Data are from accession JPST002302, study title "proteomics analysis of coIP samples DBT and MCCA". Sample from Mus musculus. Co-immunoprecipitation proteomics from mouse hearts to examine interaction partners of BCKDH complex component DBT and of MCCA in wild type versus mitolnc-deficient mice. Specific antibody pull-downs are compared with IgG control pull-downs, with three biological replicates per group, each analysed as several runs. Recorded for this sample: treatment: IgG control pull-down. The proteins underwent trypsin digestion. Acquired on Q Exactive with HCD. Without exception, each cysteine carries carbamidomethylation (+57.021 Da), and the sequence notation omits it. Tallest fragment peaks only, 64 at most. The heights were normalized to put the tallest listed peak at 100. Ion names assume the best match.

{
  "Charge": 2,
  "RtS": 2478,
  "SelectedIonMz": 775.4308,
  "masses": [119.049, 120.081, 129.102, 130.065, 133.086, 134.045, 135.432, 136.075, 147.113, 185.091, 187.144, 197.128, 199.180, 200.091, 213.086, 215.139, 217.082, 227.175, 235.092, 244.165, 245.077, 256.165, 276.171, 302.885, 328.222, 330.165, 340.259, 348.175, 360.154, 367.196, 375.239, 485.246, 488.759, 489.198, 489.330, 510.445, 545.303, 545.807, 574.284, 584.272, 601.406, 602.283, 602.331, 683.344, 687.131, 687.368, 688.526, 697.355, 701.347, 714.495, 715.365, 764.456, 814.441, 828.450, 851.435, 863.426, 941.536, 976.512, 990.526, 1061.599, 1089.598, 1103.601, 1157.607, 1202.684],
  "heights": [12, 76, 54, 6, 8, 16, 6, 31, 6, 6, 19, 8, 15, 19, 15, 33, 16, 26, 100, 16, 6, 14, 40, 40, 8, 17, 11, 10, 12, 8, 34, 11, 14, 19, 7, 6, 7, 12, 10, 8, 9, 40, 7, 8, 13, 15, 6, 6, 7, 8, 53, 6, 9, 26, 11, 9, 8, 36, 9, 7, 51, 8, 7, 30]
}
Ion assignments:
120.081: imm F
134.045: y1+
217.082: y2-H2O+
235.092: y2+
276.171: b2+
328.222: int(LLT)
330.165: y3-H2O+
340.259: int(LLL)
348.175: y3+
360.154: int(PDF)
375.239: b3+
488.759: b8++
489.198: int(PDFE)
545.303: b9++
602.283: int(PDFEL)
715.365: int(PDFELL)
863.426: b7+
976.512: b8+
1061.599: a9+
1089.598: b9+
1157.607: y10-H2O+
1202.684: b10+
Putative peptide: FKVPDFELLLLTD
ID confidence: near certain
Mods: none; Chemical formula: C75H116N14O21; Error: +2.0 ppm; Matched intensity: 52%; Backbone bonds with an ion: 8 of 12; From protein: Myozenin-2 (Myoz2, Q9JJW5); Neutral mass: 1548.847 Da; Specificity: one end was not made by the enzyme; Stretches of unproven order: F1-K2, P4-E7